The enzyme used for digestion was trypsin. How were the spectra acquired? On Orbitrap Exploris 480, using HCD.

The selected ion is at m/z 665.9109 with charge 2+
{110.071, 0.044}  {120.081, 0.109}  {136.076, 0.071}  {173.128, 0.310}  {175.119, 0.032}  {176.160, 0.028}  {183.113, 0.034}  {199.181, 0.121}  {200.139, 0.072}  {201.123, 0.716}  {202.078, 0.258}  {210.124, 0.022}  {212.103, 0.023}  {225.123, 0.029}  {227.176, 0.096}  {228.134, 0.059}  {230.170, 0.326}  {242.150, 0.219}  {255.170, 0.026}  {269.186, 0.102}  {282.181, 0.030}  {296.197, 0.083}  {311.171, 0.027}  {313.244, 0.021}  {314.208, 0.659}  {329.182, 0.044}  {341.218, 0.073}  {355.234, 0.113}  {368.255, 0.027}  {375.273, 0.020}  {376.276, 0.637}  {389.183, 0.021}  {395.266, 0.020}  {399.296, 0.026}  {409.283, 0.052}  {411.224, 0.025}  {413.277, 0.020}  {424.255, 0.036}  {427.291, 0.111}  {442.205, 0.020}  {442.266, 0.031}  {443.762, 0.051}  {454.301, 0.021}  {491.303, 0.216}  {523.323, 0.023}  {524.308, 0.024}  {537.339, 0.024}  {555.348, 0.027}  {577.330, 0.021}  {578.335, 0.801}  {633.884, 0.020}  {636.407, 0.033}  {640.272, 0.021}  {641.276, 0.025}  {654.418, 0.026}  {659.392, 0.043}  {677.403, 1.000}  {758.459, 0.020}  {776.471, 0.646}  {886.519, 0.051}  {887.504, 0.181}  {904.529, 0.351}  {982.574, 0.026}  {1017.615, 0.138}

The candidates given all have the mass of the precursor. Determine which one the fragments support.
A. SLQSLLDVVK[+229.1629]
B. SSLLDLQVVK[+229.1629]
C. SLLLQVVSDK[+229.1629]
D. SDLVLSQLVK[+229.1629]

The answer is SLLLQVVSDK[+229.1629], option C.

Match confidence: 0.99
Peak labels:
376.276  y1 +K[+229.1629]
491.303  y2 +D
578.335  y3 +S
677.403  y4 +V
776.471  y5 +V
904.529  y6 +Q
1017.615  y7 +L
201.123  b2 +SL
314.208  b3 +L
427.291  b4 +L
555.348  b5 +Q
654.418  b6 +V
659.392  y4-H2O
758.459  y5-H2O
886.519  y6-H2O
887.504  y6-NH3
443.762  y6-H2O²⁺
183.113  b2-H2O
296.197  b3-H2O
409.283  b4-H2O
537.339  b5-H2O
636.407  b6-H2O
173.128  a2
399.296  a4
199.181  internal-LL-CO
200.139  internal-QV-CO
227.176  internal-LL
228.134  internal-QV
242.150  internal-LQ
341.218  internal-LQV
355.234  internal-LLQ
454.301  internal-LLQV
230.170  tag ion